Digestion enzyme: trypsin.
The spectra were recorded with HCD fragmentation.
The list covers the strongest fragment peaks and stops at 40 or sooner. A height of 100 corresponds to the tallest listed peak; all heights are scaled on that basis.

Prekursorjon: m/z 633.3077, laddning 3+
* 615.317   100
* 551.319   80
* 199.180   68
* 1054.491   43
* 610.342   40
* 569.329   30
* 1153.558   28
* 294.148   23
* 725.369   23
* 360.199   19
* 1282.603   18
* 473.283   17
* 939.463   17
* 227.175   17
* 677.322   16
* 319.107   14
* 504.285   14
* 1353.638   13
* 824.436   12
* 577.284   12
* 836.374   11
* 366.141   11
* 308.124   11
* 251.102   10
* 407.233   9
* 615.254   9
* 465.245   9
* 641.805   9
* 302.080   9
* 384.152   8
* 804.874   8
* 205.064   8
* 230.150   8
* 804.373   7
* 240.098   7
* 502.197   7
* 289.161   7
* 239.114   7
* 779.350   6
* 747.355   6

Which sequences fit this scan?
LINGM[+15.9949]AEVDDVDHLANR
Confidence in the match: 99%

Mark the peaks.
- 199.180: a2
- 1054.491: y9
- 610.342: y5
- 1153.558: y10
- 725.369: y6
- 360.199: y3
- 1282.603: y11
- 473.283: y4
- 939.463: y8
- 227.175: b2
- 677.322: y12 2+
- 319.107: int. NGM[+15.9949]
- 1353.638: y12
- 824.436: y7
- 577.284: y10 2+
- 836.374: y15 2+
- 465.245: int. VDHL
- 641.805: y11 2+
- 804.874: y15-CH4SO 2+ isotope
- 205.064: int. GM[+15.9949]
- 804.373: y15-CH4SO 2+
- 289.161: y2
- 779.350: y14 2+
- 747.355: y14-CH4SO 2+

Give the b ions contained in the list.
b2.

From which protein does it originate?
DNA-directed RNA polymerase subunit beta (rpoB, Q8KG15), residues 423 to 439.

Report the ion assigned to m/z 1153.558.
m/z: 1153.558 | Ion: y10 | Description: the last 10 residues (VDDVDHLANR), charge 1+

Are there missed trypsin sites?
No missed cleavages.